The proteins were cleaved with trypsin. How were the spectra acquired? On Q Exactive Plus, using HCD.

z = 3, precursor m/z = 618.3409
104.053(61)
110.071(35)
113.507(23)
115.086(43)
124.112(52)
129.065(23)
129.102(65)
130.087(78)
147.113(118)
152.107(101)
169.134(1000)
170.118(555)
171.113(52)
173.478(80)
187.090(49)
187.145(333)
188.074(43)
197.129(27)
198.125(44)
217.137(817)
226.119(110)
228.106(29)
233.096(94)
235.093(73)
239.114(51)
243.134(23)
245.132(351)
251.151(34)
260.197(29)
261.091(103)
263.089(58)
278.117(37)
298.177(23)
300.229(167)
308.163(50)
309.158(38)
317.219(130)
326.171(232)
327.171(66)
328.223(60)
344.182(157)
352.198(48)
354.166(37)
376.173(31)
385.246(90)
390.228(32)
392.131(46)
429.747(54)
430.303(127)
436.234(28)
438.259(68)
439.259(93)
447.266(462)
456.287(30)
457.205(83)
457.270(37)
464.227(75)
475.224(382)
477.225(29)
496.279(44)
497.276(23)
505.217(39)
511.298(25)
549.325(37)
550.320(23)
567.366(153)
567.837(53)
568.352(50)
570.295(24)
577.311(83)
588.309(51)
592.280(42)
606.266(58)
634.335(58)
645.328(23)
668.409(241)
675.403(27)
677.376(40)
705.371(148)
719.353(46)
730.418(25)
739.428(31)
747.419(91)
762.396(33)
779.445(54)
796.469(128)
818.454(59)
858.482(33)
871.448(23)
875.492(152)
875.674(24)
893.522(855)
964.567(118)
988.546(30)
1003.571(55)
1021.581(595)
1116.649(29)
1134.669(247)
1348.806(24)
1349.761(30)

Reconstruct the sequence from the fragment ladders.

Charge 3+ and m/z 618.3409 put the neutral mass of the precursor at 1852.001 Da.

y ions in order from the C-terminus, measured from water plus a proton (19.018):
y1 147.113: +128.095 = K
y2 260.197: +113.084 = L/I
y3 317.219: +57.022 = G
y4 430.303: +113.084 = L/I
y5 567.366: +137.063 = H
y6 668.409: +101.043 = T
y7 796.469: +128.060 = Q
y8 893.522: +97.053 = P
y9 964.567: +71.045 = A
y10 1021.581: +57.014 = G
y11 1134.669: +113.088 = L/I
y(n) 1348.806: +214.137 = a gap that may be L/I + T (this step gives no order)
The whole peptide (MH+) lies 504.20 above the last y ion, matching a stretch of undetermined residues

b-ion series, N-terminus onward, starting at 1.007 (a proton):
b2 245.132: +244.125 = a gap that may be F + P, or L/I + M (this step gives no order)
b3 376.173: +131.041 = M
b4 505.217: +129.044 = E
b(n) 719.353: +214.136 = a gap that may be L/I + T (this step gives no order)

That gives [gap 244.125]ME[gap 214.136]LGAPQTHLGLK; these steps do not settle the rest. L = Leu or Ile.

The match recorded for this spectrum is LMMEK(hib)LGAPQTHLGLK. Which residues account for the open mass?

244.125 Da is LM, whose residues add up to 244.125.
214.136 Da is K(hib), whose residues add up to 214.132.
The whole peptide comes to 1851.995 Da, against 1852.001 measured.

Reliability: 0.90
Interpreted peaks: 104.053 (Imm-M), 110.071 (Imm-H), 129.065 (int. GA), 129.102 (y1-H2O+), 130.087 (y1-NH3+), 147.113 (y1+), 171.113 (int. LG), 198.125 (int. PQ-CO), 217.137 (a2+), 226.119 (int. PQ), 233.096 (int. ME-CO), 235.093 (int. MM-CO), 239.114 (int. TH), 245.132 (b2+), 251.151 (int. HL), 260.197 (y2+), 261.091 (int. ME), 263.089 (int. MM), 300.229 (int. K(hib)L-CO), 317.219 (y3+), 326.171 (int. EK(hib)-H2O), 328.223 (int. K(hib)L), 344.182 (int. EK(hib)), 352.198 (int. THL), 376.173 (b3+), 385.246 (int. K(hib)LG), 390.228 (y7-NH3++), 392.131 (int. MME), 430.303 (y4+), 438.259 (y8-H2O++), 439.259 (int. EK(hib)L-H2O), 447.266 (y8++), 456.287 (int. K(hib)LGA), 457.270 (int. EK(hib)L), 464.227 (int. PQTH), 475.224 (int. MEK(hib)), 477.225 (a4+), 505.217 (b4+), 511.298 (y10++), 567.366 (y5+), 567.837 (y11++), 577.311 (int. PQTHL), 588.309 (int. MEK(hib)L), 606.266 (int. MMEK(hib)), 634.335 (int. PQTHLG), 668.409 (y6+), 719.353 (b5+), 730.418 (y13-H2O++), 739.428 (y13++), 779.445 (y7-NH3+), 796.469 (y7+), 871.448 (b7-H2O+), 893.522 (y8+), 964.567 (y9+), 1003.571 (y10-H2O+), 1021.581 (y10+), 1116.649 (y11-H2O+), 1134.669 (y11+), 1348.806 (y12+)